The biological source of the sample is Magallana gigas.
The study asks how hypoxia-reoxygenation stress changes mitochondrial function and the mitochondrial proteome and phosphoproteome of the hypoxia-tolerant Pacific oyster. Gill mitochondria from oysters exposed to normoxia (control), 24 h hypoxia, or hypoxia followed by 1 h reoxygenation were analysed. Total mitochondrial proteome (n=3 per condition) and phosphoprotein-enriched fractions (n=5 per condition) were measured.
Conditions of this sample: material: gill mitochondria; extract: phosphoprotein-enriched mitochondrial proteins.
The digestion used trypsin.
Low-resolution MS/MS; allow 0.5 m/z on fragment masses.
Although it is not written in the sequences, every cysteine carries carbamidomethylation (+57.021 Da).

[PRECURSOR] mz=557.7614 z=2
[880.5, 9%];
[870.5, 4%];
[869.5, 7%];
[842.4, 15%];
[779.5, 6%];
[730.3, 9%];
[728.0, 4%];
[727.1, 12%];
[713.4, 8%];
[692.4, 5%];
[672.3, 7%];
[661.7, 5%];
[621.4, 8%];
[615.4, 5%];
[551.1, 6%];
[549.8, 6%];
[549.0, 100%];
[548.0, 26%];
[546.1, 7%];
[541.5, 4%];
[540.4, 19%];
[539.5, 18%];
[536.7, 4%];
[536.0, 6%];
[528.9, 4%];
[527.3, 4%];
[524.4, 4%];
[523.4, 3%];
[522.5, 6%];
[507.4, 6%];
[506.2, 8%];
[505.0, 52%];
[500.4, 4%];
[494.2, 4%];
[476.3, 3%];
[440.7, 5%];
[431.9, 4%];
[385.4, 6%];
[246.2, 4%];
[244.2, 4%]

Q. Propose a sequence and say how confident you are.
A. AYTSADPYAR
Certainty: 99%
Alternatives: none

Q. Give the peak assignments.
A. y2+ = 246.2; b5-H2O+ = 476.3; b5+ = 494.2; y4+ = 506.2; y9++ = 522.5; p-H2O++ = 549.0; y5+ = 621.4; y6+ = 692.4; y7+ = 779.5; b8+ = 869.5; b8+ isotope = 870.5; y8+ = 880.5

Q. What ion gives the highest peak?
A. m/z 549.0 is assigned as p-H2O++, that is, the whole peptide after loss of water.